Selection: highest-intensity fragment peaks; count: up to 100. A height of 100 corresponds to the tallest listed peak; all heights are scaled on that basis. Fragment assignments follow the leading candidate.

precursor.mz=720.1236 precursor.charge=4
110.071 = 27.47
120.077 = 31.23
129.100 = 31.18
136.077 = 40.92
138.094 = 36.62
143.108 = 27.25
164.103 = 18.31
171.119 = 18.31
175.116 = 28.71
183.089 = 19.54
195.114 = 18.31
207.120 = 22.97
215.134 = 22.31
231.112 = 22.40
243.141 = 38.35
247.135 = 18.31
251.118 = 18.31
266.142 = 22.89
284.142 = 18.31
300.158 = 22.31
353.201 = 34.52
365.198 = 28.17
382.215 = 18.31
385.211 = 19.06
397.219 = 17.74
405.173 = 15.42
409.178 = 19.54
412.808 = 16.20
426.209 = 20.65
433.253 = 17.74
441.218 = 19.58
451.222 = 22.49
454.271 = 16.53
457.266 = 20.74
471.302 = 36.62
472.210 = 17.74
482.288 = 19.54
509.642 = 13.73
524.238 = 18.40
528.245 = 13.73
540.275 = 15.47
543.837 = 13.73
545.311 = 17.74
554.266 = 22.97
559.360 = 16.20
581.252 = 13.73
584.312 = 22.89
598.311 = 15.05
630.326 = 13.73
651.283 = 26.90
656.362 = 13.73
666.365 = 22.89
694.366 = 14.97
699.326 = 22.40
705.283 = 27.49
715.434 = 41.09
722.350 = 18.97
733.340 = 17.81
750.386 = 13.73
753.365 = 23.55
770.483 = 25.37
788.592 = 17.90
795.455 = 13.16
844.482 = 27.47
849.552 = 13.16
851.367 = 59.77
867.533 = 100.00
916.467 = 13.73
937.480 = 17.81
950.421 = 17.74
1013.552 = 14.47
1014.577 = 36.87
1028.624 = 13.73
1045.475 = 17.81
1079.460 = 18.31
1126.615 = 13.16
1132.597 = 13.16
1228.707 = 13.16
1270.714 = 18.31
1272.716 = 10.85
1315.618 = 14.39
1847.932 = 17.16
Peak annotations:
y1 +R 175.116
y4 +PAK 471.302
y7 +SVL 770.483
y8 +P 867.533
b6 651.283
b8 +AE 851.367
b9 +V 950.421
b10 +E 1079.460
y4-NH3 454.271
b7-NH3 705.283
b19-H2O(2+) 1045.475
int(EQF) 405.173
Imm-H 110.071
Imm-F 120.077
Proposed peptide: AEHNAQAEVEIVDSLEQFPSVLPAKR
ID confidence: 0.90
Theoretical neutral mass: 2876.4668 Da | Precursor error: -0.5 ppm | Backbone bonds with an ion: 8 of 25 | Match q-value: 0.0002 | Source protein: tRNA-2-methylthio-N(6)-dimethylallyladenosine synthase (miaB, A4QEV7) | Protein positions: 142-167 | Organism: Corynebacterium glutamicum | Neutral mass: 2876.465 Da | Stretches of unproven order: A1-Q6, A7-E8, I11-F18, S20-L22, P23-K25

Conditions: Species of origin: Corynebacterium glutamicum ATCC 13032. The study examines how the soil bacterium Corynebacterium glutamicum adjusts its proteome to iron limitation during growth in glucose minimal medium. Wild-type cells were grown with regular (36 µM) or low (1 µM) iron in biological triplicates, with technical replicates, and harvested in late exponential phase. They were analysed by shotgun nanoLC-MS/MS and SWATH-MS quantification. Recorded for this sample: strain: ATCC 13032; genotype: wild type; material: cells; medium: glucose minimal medium; time: late exponential phase; treatment: regular iron; dose: 36 µM iron. Proteolysis was carried out with trypsin. Instrument of acquisition: TripleTOF 6600.